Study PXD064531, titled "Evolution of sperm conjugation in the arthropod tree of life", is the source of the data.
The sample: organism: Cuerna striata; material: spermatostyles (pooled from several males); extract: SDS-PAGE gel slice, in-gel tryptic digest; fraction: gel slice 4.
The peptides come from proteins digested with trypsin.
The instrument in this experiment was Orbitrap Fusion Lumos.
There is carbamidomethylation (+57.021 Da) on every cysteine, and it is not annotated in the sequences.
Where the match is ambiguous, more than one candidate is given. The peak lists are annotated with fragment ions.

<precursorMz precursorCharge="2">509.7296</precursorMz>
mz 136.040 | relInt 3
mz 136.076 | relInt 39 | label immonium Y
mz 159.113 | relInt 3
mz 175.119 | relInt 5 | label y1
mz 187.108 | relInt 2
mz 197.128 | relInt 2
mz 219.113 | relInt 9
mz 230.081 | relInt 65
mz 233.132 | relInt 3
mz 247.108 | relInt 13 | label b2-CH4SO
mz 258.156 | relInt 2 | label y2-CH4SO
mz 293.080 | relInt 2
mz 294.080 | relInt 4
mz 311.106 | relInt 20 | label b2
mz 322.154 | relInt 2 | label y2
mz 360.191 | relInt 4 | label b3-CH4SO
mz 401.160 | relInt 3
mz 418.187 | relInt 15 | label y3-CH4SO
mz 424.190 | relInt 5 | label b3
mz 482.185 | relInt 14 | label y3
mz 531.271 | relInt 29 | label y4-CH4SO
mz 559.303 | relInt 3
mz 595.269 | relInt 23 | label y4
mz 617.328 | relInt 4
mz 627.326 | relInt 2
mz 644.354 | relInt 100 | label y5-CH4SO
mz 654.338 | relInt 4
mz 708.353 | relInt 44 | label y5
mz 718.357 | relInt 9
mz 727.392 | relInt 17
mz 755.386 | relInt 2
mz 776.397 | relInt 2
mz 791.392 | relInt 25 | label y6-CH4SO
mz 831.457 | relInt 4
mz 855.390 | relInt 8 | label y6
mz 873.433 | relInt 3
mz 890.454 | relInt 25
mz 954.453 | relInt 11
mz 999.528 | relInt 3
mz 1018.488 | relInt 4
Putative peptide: YM(+15.99)LLCM(+15.99)R
Confidence: 0.99
Explained intensity: 65%; Bonds covered: 6 of 6; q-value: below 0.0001; Source protein: DJ-1/PfpI domain-containing protein (g.25156, A0A1B6FG62); Protein positions: 145-151; Neutral mass: 1017.445 Da; Stretches of unproven order: none